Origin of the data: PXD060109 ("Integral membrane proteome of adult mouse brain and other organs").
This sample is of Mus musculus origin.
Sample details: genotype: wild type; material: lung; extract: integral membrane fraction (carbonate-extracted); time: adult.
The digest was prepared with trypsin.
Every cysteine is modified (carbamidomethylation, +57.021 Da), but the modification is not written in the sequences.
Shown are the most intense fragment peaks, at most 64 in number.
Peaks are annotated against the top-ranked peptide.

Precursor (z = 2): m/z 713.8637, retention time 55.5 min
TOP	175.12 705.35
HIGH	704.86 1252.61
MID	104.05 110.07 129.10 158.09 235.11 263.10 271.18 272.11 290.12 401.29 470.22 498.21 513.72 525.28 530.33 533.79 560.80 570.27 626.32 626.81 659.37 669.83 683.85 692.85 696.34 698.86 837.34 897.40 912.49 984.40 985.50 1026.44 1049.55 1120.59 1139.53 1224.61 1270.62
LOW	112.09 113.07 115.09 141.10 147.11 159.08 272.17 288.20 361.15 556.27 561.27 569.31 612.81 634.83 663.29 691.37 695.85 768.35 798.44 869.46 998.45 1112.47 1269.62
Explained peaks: y1+ +R 175.12 | y2+ +L 288.20 | y3+ +L 401.29 | y4+ +E 530.33 | y5+ +E 659.37 | y8++ +HNR 533.79 | y9++ +A 569.31 | y10++ +M 634.83 | b2+ +AS 159.08 | b3+ +M 290.12 | b4+ +A 361.15 | b5+ +H 498.21 | b7+ +NR 768.35 | b8+ +E 897.40 | b9+ +E 1026.44 | b9++ 513.72 | b10+ +L 1139.53 | b10++ 570.27 | b11+ +L 1252.61 | b11++ 626.81 | y1-NH3+ 158.09 | y2-NH3+ 271.18 | y6-NH3+ 798.44 | y7-NH3+ 912.49 | y8-NH3+ 1049.55 | y8-NH3++ 525.28 | y9-NH3+ 1120.59 | y9-NH3++ 560.80 | y10-NH3++ 626.32 | y11-NH3++ 669.83 | b3-H2O+ 272.11 | b10-H2O++ 561.27 | a5+ 470.22 | a9+ 998.45 | a11+ 1224.61 | precursor-H2O++ 704.86 | precursor-NH3++ 705.35 | Imm-M 104.05 | Imm-H 110.07 | Imm-R-NH3 112.09
Hits:
1) ASMAHNREELLR - secure, 99%
Modifications: none
Molecular formula: C58H99N21O19S
Precursor neutral mass: 1425.713 Da
Order taken from the database: A1-S2, N6-R7